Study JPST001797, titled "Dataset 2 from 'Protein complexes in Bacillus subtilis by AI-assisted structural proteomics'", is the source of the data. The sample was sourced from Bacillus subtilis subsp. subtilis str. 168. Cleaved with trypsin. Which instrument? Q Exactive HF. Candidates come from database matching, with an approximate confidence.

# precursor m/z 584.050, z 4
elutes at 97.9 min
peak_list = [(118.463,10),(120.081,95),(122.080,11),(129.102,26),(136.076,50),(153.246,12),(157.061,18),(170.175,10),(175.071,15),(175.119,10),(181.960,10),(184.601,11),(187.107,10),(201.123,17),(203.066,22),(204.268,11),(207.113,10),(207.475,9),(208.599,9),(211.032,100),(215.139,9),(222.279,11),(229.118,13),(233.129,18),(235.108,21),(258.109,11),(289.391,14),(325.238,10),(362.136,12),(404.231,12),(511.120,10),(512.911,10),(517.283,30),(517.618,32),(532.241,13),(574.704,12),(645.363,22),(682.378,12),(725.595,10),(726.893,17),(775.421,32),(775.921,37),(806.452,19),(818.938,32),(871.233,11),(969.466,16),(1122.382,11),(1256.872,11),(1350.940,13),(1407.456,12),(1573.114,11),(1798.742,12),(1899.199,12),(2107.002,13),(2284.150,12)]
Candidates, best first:
* SDFSLFSPYLEQLIEFNKR: 90%
Modifications: none; Formula: C109H161N25O32; Share of listed intensity explained: 42%; Bonds covered: 7 of 18; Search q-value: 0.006; Source protein: Carboxypeptidase 1 (ypwA, P50848); Protein's organism: Bacillus subtilis; Order not shown by the fragments: S1-D2, F3-F6, L10-L13, I14-K18
Identified fragments: [(120.08, "imm(F)"), (136.08, "imm(Y)"), (175.07, "a2"), (175.12, "y1"), (203.07, "b2"), (517.28, "y12+++"), (517.62, "y12+++ isotope"), (532.24, "b5-H2O"), (645.36, "y10++"), (726.89, "y11++"), (775.42, "y12++"), (775.92, "y12++ isotope"), (806.45, "y6"), (818.94, "y13++")]